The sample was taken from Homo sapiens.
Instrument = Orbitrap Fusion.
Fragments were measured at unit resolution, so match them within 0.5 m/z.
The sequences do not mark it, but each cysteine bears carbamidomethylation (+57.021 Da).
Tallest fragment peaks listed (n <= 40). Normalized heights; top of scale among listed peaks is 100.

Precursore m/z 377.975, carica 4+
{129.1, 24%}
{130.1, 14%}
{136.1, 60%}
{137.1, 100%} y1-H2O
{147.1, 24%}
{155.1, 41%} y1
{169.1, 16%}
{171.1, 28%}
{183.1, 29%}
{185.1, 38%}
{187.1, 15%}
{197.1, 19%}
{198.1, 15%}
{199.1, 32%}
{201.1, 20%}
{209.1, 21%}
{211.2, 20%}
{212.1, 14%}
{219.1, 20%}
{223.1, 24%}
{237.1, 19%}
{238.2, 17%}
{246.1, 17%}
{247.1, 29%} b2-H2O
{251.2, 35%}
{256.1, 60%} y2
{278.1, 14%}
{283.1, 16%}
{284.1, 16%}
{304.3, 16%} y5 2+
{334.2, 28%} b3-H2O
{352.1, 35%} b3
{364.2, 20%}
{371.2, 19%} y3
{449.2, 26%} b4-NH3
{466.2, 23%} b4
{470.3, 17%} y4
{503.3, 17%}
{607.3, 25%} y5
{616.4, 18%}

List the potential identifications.
1. K(+8)QSNPLLIHVDTK(+8), probability 99%

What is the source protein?
Prolyl endopeptidase (PREP, P48147), residues 665 to 677.

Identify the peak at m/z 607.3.
m/z 607.3 is identified as y5, representing the last 5 residues (HVDTK), charge 1+.